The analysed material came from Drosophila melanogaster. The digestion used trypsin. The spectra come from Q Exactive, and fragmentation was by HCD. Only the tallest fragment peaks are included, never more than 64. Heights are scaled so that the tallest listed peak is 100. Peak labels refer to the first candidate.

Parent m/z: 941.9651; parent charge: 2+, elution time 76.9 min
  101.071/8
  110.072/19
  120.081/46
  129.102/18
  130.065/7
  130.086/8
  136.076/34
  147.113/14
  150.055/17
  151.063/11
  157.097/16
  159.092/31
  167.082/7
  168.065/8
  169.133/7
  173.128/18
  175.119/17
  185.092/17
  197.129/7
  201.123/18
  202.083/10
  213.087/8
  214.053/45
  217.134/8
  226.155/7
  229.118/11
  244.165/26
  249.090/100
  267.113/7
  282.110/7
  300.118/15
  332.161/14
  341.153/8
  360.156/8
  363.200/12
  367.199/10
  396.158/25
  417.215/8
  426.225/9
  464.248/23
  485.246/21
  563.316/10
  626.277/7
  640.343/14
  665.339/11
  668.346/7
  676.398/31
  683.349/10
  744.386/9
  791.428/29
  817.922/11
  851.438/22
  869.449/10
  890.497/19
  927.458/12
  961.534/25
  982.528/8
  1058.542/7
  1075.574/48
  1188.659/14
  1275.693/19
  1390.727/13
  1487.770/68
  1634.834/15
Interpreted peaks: y1 = 175.12 | y3 = 363.20 | y4 = 464.25 | y5 = 563.32 | y6 = 676.40 | y7 = 791.43 | y8 = 890.50 | y9 = 961.53 | y10 = 1075.57 | y11 = 1188.66 | y12 = 1275.69 | y13 = 1390.73 | y14 = 1487.77 | y14++ = 744.39 | y15 = 1634.83 | y15++ = 817.92 | b2 = 249.09 | b3 = 396.16 | y10-NH3 = 1058.54 | b2-CH4SO = 185.09 | b3-CH4SO = 332.16 | internal-SI-CO = 173.13 | internal-SI = 201.12 | internal-PD = 213.09 | internal-DL = 229.12 | internal-PDS-H2O = 282.11 | internal-PDS = 300.12 | internal-FPD = 360.16 | imm. F = 120.08
Leading candidate: TM[+15.9949]FPDSINAVDLVTSTR
Estimated confidence: firm, 99%
PTMs: oxidation on M2
Molecular formula: C80H131N21O29S
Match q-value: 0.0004
Source protein: Caper, isoform A (Caper, Q9VM49)
Stretches of unproven order: T1-M2, S15-T16